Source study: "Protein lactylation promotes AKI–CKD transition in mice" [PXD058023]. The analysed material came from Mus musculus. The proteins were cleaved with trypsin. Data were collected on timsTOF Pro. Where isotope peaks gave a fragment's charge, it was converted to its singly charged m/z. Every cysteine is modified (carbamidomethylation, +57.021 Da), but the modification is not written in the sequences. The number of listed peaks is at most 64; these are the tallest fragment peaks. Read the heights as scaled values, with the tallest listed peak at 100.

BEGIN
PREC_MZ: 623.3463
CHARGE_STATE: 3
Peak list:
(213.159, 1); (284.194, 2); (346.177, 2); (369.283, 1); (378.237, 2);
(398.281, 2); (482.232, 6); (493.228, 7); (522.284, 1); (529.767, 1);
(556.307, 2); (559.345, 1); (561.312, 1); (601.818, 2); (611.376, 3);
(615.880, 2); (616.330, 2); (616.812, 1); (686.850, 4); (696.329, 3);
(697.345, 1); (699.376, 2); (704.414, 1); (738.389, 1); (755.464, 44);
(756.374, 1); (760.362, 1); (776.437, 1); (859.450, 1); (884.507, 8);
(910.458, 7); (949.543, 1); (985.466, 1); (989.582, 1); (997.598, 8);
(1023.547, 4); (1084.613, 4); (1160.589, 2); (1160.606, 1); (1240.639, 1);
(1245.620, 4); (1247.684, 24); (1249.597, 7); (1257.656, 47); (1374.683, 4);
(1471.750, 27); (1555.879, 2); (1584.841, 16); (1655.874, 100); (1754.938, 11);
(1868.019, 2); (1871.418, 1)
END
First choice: LVAIVDPHIK(+86.04)VDSGYR
Chance of being right: 90%
Runners-up: none
Calculated monoisotopic mass: 1867.0203 Da; Cleavages seen: 11 of 15; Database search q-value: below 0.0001; Protein's organism: Mus musculus; Observed mass: 1867.017 Da; Residues the ladder does not order: V11-D12, S13-R16
Matched peaks: 482.23 y4; 696.33 y6 +VD; 910.46 y7 +K(+86.04); 1023.55 y8 +I; 1160.61 y9 +H; 1257.66 y10 +P; 686.85 y11^2+ +D; 1471.75 y12 +V; 1584.84 y13 +I; 1655.87 y14 +A; 1754.94 y15 +V; 213.16 b2 +LV; 284.19 b3 +A; 611.38 b6 +IVD; 1240.64 y10-NH3; 1868.02 p